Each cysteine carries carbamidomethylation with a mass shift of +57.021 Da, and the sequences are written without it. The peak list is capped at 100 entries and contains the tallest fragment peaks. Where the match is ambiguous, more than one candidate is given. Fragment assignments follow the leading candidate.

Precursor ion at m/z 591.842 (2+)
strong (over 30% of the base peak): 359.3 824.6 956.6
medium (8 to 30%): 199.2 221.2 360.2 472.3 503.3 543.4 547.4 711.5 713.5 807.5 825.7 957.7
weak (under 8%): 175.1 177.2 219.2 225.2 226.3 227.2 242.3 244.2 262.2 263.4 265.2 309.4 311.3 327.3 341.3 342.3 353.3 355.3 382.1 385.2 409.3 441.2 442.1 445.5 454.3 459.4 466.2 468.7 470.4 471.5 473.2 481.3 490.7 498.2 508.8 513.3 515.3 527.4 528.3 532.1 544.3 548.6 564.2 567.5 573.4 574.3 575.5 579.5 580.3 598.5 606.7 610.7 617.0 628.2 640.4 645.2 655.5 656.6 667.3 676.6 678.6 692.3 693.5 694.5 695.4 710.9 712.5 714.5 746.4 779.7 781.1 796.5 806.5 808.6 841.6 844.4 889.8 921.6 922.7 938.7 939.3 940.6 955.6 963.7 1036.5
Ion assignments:
- y3+, 359.3
- y4+, 472.3
- y5+, 543.4
- y6+, 656.6
- y7+, 713.5
- y8+, 841.6
- y9+, 956.6
- b2+, 227.2
- b3+, 342.3
- b4+, 470.4
- b5+, 527.4
- b6+, 640.4
- b7+, 711.5
- b8+, 824.6
- y3-H2O+, 341.3
- b7-NH3+, 694.5
- b8-H2O+, 806.5
- b8-NH3+, 807.5
- a2+, 199.2
- y3+ 13C, 360.2
- y4+ 13C, 473.2
- b5+ 13C, 528.3
- y5+ 13C, 544.3
- b7-NH3+ 13C, 695.4
- b7+ 13C, 712.5
- y7+ 13C, 714.5
- b8-NH3+ 13C, 808.6
- b8+ 13C, 825.7
- y9+ 13C, 957.7
Peptide: IIDQGLAIPDK
Confidence: 99%
Modifications: none
Monoisotopic mass: 1181.6656 Da
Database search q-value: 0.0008
Order not fixed by the main ion series: P9-K11

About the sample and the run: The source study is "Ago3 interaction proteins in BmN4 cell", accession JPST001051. The specimen is from Bombyx mori. Experimental condition: strain: BmN4; material: cell lysate; extract: anti-Ago3 immunoprecipitate. Enzymatic digestion was performed using trypsin. For these measurements the instrument was LTQ Orbitrap Velos and fragmentation was done by CID. Fragments were measured at unit resolution, so match them within 0.5 m/z.